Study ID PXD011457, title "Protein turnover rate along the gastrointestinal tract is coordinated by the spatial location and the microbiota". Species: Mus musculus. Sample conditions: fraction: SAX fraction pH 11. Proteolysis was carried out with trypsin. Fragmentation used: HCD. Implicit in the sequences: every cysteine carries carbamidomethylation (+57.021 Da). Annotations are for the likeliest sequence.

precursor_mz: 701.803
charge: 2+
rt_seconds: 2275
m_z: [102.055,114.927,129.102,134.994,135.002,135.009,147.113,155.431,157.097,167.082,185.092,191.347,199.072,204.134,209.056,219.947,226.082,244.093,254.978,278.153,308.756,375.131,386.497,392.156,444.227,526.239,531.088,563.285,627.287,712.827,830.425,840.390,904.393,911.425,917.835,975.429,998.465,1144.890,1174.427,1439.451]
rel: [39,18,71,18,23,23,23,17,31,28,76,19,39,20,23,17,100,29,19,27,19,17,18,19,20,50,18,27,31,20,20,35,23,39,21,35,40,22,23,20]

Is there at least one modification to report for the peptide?
Reportable modification: yes; oxidation on M10.

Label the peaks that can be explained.
y(1)	147.113
y(2)	278.153
y(4)	526.239
y(5)	627.287
y(7)	904.393
y(8)	975.429
b(2)	244.093
y(1)-H2O	129.102
y(5)-CH4SO	563.285
y(7)-CH4SO	840.390
y(8)-CH4SO	911.425
y(9)-CH4SO	998.465
b(2)-H2O	226.082
a(1)	102.055

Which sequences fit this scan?
ENPSANYTTM[Oxidation]MK
Confidence in the match: fairly high
Not ruled out: ENPSANYTTMM[Oxidation]K (very low)

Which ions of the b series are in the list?
b2.